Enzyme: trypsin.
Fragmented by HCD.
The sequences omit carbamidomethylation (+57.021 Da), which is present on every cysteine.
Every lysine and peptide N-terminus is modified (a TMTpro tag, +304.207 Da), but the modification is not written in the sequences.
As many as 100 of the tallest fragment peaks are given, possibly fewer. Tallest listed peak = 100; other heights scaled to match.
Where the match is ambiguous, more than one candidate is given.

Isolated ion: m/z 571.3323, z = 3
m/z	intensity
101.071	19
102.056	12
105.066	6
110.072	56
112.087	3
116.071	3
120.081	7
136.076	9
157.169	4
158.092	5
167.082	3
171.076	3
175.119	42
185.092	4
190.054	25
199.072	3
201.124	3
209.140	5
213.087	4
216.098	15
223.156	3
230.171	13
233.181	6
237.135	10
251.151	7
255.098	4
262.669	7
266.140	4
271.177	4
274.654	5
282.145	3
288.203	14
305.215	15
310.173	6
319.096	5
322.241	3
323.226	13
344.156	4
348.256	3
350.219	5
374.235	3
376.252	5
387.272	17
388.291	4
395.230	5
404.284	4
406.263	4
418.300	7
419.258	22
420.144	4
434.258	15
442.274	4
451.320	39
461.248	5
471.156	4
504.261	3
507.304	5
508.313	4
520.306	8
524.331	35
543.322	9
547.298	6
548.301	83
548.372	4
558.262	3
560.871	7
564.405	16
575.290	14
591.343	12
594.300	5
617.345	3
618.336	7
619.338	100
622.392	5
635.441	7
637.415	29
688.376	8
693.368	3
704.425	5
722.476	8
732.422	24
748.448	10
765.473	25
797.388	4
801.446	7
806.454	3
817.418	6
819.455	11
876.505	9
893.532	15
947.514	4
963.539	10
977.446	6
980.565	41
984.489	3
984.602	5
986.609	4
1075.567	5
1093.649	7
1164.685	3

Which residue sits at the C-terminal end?
Arginine, i.e. R.

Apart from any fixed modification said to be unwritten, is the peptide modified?
The answer is no.

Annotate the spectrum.
175.119: y1
288.203: y2
387.272: y3
524.331: y4
262.669: y4^2
637.415: y5
765.473: y6
893.532: y7
980.565: y8
1093.649: y9
1164.685: y10
419.258: b1
548.301: b2
619.338: b3
732.422: b4
819.455: b5
947.514: b6
1075.567: b7
158.092: y1-NH3
271.177: y2-NH3
507.304: y4-NH3
748.448: y6-NH3
876.505: y7-NH3
963.539: y8-NH3
801.446: b5-H2O
520.306: a2
591.343: a3
704.425: a4
201.124: IS internal
209.140: HV-CO internal
216.098: SQ internal
223.156: LH-CO internal
237.135: HV internal
251.151: LH internal
344.156: SQQ internal
350.219: LHV internal
101.071: imm Q
102.056: imm E
110.072: imm H
112.087: imm R-NH3
305.215: intact tag

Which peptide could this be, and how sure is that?
NEAISQQLHVLR
ID confidence: 99%

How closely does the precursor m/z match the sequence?
Compared with the calculated m/z (571.3307), the error amounts to +2.9 ppm.

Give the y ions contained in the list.
y1, y2, y3, y4, y5, y6, y7, y8, y9 and y10.

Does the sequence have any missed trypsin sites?
No missed cleavages.

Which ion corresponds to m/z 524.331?
It is y4 at m/z 524.331: the last 4 residues (HVLR), charge 1+.